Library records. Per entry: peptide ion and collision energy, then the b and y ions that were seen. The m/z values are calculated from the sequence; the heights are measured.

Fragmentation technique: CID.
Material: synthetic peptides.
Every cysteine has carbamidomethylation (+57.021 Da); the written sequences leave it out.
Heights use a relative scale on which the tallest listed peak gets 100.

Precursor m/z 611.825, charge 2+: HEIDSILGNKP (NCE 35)
244.166	22	y_2
264.661	12	y_5++
267.109	30	b_2
321.203	14	y_6++
348.172	18	b_6++
358.208	4	y_3
380.193	28	b_3
415.230	20	y_4
422.232	12	y_8++
433.224	2	b_8++
478.774	30	y_9++
490.246	18	b_9++
495.220	36	b_4
528.314	30	y_5
543.295	70	y_10++
554.293	100	b_10++
582.252	72	b_5
695.336	40	b_6
728.430	20	y_7
808.420	84	b_7
843.457	28	y_8
865.441	24	b_8
956.541	52	y_9
979.484	48	b_9
1085.584	20	y_10
1107.579	48	b_10

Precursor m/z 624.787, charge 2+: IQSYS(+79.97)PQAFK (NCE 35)
242.150	28	b_2
294.181	13	y_2
329.182	7	b_3
365.218	7	y_3
379.168	2	y_6++
460.699	2	y_7++
492.245	3	b_4
493.277	3	y_4
504.215	2	y_8++
568.245	20	y_9++
590.330	16	y_5
659.244	2	b_5
756.296	1	b_6
757.328	15	y_6
884.355	2	b_7
920.391	11	y_7
955.392	3	b_8
1007.423	100	y_8
1102.460	5	b_9

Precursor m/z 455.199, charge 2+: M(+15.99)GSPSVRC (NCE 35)
179.048	5	y_1
205.064	50	b_2
292.096	35	b_3
309.655	3	y_5++
335.150	13	y_2
353.171	17	y_6++
366.179	2	b_7++
389.149	4	b_4
434.218	9	y_3
521.250	6	y_4
575.249	4	b_6
618.303	100	y_5
705.335	16	y_6
731.350	8	b_7
762.356	4	y_7

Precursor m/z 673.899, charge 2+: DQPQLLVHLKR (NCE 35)
244.093	2	b_2
303.214	2	y_2
416.298	3	y_3
503.830	1	y_8++
552.356	100	y_9++
553.357	15	y_4
582.288	4	b_5
616.385	29	y_10++
652.425	13	y_5
695.372	2	b_6
765.509	11	y_6
794.441	3	b_7
878.593	8	y_7
931.500	2	b_8
1006.652	2	y_8
1044.584	3	b_9
1103.705	18	y_9
1172.679	5	b_10

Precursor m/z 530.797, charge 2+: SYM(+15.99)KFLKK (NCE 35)
251.103	24	b_2
275.208	21	y_2
388.292	21	y_3
398.138	21	b_3
405.749	56	y_6++
457.744	15	b_7++
487.281	24	y_7++
535.360	21	y_4
663.455	44	y_5
673.301	29	b_5
786.385	100	b_6
810.491	56	y_6
914.480	79	b_7

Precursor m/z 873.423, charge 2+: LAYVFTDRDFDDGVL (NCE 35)
288.192	1	y_3
348.192	3	b_3
403.219	4	y_4
447.260	4	b_4
518.246	7	y_5
594.329	5	b_5
614.803	3	b_10++
650.296	2	y_11++
665.314	5	y_6
672.317	3	b_11++
695.376	3	b_6
699.830	3	y_12++
729.830	4	b_12++
758.341	61	b_13++
780.341	3	y_7
781.362	7	y_13++
807.875	100	b_14++
810.403	4	b_7
816.881	7	y_14++
936.442	3	y_8
966.504	7	b_8
1051.469	6	y_9
1081.531	7	b_9
1152.517	11	y_10
1228.600	21	b_10
1299.585	14	y_11
1343.627	16	b_11
1398.654	4	y_12
1458.654	4	b_12
1515.675	14	b_13

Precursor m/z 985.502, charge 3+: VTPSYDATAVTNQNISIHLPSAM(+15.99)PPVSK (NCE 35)
527.319	13	y_5
690.371	27	y_13++
867.964	20	y_16++
906.420	27	b_9
924.985	47	y_17++
929.476	47	y_9
956.974	13	b_18++
975.509	73	y_18++
1005.489	13	b_10
1025.043	67	y_19++
1060.562	53	y_20++
1106.536	20	b_11
1111.086	53	y_21++
1146.604	53	y_22++
1179.619	7	y_11
1204.118	53	y_23++
1214.594	20	b_23++
1285.650	27	y_24++
1292.703	7	y_12
1329.166	13	y_25++
1348.638	7	b_13
1377.692	100	y_26++

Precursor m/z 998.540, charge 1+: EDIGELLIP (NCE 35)
584.365	1	y_5
641.387	1	y_6
657.309	1	b_6
754.471	2	y_7
770.393	13	b_7
883.477	100	b_8

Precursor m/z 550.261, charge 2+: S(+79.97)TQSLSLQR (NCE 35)
175.119	5	y_1
269.053	3	b_2
303.178	13	y_2
352.208	1	y_6++
397.112	8	b_3
416.262	19	y_3
466.762	2	y_8++
484.144	13	b_4
503.294	100	y_4
597.228	19	b_5
616.378	14	y_5
684.260	5	b_6
703.410	25	y_6
797.344	4	b_7
831.468	3	y_7
925.403	4	b_8

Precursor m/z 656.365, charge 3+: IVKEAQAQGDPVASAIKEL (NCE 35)
213.160	6	b_2
251.665	3	y_4++
261.145	6	y_2
271.171	5	b_5++
287.184	2	y_5++
341.255	8	b_3
366.219	3	y_7++
370.719	8	b_7++
389.239	42	y_3
415.753	5	y_8++
434.748	22	b_8++
463.259	17	b_9++
464.279	86	y_9++
470.297	8	b_4
502.324	37	y_4
520.772	62	b_10++
521.793	51	y_10++
541.334	23	b_5
550.303	12	y_11++
569.299	28	b_11++
573.361	34	y_5
614.333	26	y_12++
618.833	55	b_12++
649.851	3	y_13++
660.393	9	y_6
669.393	25	b_6
697.867	14	b_14++
713.880	18	y_14++
731.430	100	y_7
733.386	55	b_15++
740.430	32	b_7
749.399	8	y_15++
789.928	77	b_16++
813.920	14	y_16++
830.498	23	y_8
853.975	37	b_17++
868.489	31	b_8
877.968	82	y_17++
918.497	91	b_18++
925.510	14	b_9
927.551	94	y_9
1040.537	74	b_10
1042.578	15	y_10
1099.599	22	y_11
1227.658	2	y_12
1236.658	3	b_12

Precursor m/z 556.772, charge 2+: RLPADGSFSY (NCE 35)
182.081	26	y_1
269.113	40	y_2
270.192	31	b_2
367.245	2	b_3
416.182	7	y_3
422.719	9	b_8++
438.282	6	b_4
466.235	100	b_9++
503.214	2	y_4
610.331	3	b_6
675.262	3	y_6
697.363	14	b_7
843.352	58	y_8
844.431	71	b_8
931.463	44	b_9

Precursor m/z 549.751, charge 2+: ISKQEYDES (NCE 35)
201.123	6	b_2
235.092	4	y_2
329.218	3	b_3
350.119	4	y_3
375.195	3	b_6++
432.709	9	b_7++
449.693	6	y_7++
457.277	11	b_4
493.209	6	y_8++
497.230	100	b_8++
513.183	23	y_4
586.320	18	b_5
642.225	4	y_5
749.383	24	b_6
770.284	6	y_6
864.410	22	b_7
898.379	18	y_7
985.411	13	y_8
993.452	9	b_8

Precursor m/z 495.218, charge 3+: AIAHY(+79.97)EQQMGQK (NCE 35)
147.113	4	y_1
185.128	13	b_2
197.116	7	b_4++
256.166	1	b_3
275.171	3	y_2
296.150	5	y_5++
318.631	1	b_5++
332.193	21	y_3
360.179	4	y_6++
383.152	7	b_6++
393.224	2	b_4
424.700	9	y_7++
447.181	35	b_7++
463.233	49	y_4
511.211	38	b_8++
546.215	2	y_8++
576.731	16	b_9++
591.292	23	y_5
605.242	8	b_10++
614.744	3	y_9++
636.254	2	b_5
650.263	100	y_10++
669.271	14	b_11++
706.805	7	y_11++
719.350	4	y_6
765.297	3	b_6
893.355	5	b_7
1021.414	3	b_8